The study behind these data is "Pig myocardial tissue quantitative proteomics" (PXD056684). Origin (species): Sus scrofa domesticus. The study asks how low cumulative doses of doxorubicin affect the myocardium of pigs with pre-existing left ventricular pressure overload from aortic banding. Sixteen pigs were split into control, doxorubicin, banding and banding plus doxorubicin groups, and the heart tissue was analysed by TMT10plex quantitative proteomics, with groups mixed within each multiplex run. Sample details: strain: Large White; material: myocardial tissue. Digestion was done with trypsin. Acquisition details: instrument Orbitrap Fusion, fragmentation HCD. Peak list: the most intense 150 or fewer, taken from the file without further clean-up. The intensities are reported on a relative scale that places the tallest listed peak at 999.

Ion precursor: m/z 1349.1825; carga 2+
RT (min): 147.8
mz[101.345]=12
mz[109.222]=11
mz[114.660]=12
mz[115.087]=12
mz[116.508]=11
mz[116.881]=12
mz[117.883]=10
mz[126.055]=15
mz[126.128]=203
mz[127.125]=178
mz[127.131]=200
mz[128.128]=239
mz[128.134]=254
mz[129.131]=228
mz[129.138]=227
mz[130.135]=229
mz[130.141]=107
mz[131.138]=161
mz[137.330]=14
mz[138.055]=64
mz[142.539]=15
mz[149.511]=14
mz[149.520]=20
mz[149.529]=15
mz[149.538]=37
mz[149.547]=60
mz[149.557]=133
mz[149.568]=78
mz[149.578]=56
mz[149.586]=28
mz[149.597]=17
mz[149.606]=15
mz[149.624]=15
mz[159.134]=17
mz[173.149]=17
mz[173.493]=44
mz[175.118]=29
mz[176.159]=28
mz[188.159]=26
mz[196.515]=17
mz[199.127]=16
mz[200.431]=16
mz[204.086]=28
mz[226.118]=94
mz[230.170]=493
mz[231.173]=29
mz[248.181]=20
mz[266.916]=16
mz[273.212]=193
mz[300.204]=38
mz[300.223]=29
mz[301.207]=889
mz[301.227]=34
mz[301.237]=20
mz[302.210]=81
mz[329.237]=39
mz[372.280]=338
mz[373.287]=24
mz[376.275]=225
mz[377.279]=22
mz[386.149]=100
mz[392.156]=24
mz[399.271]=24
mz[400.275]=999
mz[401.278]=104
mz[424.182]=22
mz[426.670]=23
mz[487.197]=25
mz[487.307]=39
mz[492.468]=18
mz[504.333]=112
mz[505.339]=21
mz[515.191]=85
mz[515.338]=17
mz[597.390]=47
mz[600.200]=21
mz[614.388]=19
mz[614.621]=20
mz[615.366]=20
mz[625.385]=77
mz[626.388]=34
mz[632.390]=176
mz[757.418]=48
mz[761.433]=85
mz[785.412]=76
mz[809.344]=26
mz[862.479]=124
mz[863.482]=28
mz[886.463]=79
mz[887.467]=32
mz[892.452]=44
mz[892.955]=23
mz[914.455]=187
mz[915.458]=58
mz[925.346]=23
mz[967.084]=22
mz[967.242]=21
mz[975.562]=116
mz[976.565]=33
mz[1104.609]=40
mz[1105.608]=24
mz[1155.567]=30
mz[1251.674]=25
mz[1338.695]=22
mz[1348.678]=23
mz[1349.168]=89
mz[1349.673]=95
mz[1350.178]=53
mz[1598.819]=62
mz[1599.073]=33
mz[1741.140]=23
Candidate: (+229.16)-AVPQC(+57.02)EPGSGFSFELTEQQK(+229.16)
Chance of being right: 99%
Mods: a TMT 6/10/11-plex tag on the N-terminus, carbamidomethylation on C5 and a TMT 6/10/11-plex tag on K20 | Chemical formula: C113[13C]8H187N27[15N]2O38S | Calculated monoisotopic mass: 2696.3522 Da | Bond coverage: 15 of 19 | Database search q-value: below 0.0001 | Precursor neutral mass: 2696.350 Da
Peaks accounted for: b2 (400.275); b1 (301.207); cleaved tag (230.170); a2 (372.280); reporter (128.134); reporter (128.128); reporter (130.135); reporter (129.131); reporter (129.138); y1 (376.275); reporter (126.128); reporter (127.131); a1 (273.212); b6 (914.455); reporter (127.125); y3 (632.390); reporter (131.138); y5 (862.479); y6 (975.562); y2 (504.333); reporter (130.141); b2+i (401.278); internal PQC(+57.02) (386.149); internal PQ (226.118); y4 (761.433); internal PQC(+57.02)E (515.191); b1+i (302.210); a6 (886.463); b4 (625.385); b5 (785.412); b6+i (915.458); a5 (757.418); a4 (597.390); y14^2 (892.452); y7 (1104.609); y2-NH3 (487.307); b4+i (626.388); y6+i (976.565); a6+i (887.467); b9 (1155.567); cleaved tag+i (231.173); y5+i (863.482); y8 (1251.674); a2+i (373.287); y7+i (1105.608); y14^2+i (892.955); y1+i (377.279); y9 (1338.695); y2+i (505.339); y3-NH3 (615.366)